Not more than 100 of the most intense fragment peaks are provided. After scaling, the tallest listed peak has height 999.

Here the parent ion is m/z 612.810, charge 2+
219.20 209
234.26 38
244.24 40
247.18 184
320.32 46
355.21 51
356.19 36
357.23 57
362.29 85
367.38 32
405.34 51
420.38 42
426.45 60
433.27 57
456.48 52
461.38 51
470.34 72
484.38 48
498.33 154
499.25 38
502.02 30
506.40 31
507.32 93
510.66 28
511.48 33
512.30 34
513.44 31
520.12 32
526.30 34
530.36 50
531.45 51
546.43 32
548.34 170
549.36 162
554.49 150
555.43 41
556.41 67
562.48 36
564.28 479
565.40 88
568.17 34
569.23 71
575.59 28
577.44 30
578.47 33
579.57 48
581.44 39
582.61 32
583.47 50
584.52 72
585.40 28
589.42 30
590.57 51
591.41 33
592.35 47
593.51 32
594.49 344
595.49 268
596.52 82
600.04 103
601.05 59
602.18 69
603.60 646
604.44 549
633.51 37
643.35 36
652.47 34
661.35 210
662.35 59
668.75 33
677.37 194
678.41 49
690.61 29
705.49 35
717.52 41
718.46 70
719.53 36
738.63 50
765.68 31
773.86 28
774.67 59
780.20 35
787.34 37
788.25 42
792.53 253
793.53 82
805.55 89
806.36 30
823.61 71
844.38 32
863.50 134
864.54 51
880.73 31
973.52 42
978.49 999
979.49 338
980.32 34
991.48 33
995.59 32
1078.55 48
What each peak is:
a2 219.20
y2 234.26
b2 247.18
b3 362.29
a4 405.34
y4 420.38
b4 433.27
y5 507.32
b5 548.34
y6 564.28
y6 13C 565.40
precursor-H2O^2+ 603.60
b6-H2O 643.35
b6 661.35
b6 13C 662.35
y7 677.37
y7 13C 678.41
b7 718.46
b7 13C 719.53
b8-H2O 787.34
y8 792.53
y8 13C 793.53
b8 805.55
b8 13C 806.36
y9 863.50
b10-H2O 973.52
y10 978.49
y10 13C 979.49
b10 991.48
b11 1078.55
Candidates, best first:
1. FVDADIGSSVSK: 99%
Modified residues: none; Theoretical neutral mass: 1223.6034 Da; Bond coverage: 9 of 11; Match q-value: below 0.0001; Precursor neutral mass: 1223.605 Da; Order not shown by the fragments: F1-V2, S9-V10

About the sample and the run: Species listed for the study: Bathymodiolus thermophilus and Bathymodiolus azoricus. Experimental condition: material: gill tissue. Digested with trypsin. Fragments were measured at unit resolution, so match them within 0.5 m/z.